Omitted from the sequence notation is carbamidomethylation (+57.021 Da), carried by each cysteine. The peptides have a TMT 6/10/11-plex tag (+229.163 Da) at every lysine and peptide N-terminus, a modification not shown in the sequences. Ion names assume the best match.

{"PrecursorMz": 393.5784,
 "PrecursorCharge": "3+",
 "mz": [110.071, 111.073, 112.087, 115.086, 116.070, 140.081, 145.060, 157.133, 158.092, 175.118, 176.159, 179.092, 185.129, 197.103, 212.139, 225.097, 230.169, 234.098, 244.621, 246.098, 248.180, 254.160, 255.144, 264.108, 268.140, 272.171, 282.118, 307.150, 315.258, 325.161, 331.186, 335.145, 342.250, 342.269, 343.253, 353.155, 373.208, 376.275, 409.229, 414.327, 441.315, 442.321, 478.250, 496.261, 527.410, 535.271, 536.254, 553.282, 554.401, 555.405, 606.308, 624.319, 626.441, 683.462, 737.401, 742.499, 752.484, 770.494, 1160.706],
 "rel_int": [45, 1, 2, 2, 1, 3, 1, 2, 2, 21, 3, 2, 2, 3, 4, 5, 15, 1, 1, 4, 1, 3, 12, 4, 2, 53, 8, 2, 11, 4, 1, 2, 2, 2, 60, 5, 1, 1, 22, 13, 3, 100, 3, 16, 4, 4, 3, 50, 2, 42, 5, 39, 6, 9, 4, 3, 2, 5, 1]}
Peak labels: y1 +R = 175.12; y2 +P = 272.17; y3 +H = 409.23; y4 +S = 496.26; y5 +G = 553.28; y6 +A = 624.32; y7 +L = 737.40; b1 +L = 343.25; b2 +V = 442.32; b3 +L = 555.41; b4 +A = 626.44; b5 +G = 683.46; b6 +S = 770.49; y1-17 = 158.09; y2-18 = 254.16; y2-17 = 255.14; y4-18 = 478.25; y5-18 = 535.27; y5-17 = 536.25; y5-18^2+ = 268.14; y6-18 = 606.31; b6-18 = 752.48; a1 = 315.26; a2 = 414.33; a3 = 527.41; a6 = 742.50; int GS = 145.06; int LA-28 = 157.13; int LA = 185.13; int SH-28 = 197.10; int SH = 225.10; int GSH-18 = 264.11; int GSH = 282.12; int AGSH = 353.16; imm(H) = 110.07; imm(R-17) = 112.09; cleaved tag = 230.17; imm(H) iso1 = 111.07
ID: LVLAGSHPR
Match probability: 99%
Modified residues: only the fixed ones
Monoisotopic mass: 1177.7134 Da
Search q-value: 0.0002
Source protein: G-protein coupled receptors family 1 profile domain-containing protein (NEMVEDRAFT_v1g205757, A7S2G0)
Position in protein: 244-252
Measured neutral mass: 1177.713 Da

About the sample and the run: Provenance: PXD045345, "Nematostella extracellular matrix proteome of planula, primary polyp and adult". Material from Nematostella vectensis was analysed. Conditions of this sample: material: decellularized mesoglea (extracellular matrix). The proteins had been digested by trypsin. Spectra were acquired on Q Exactive.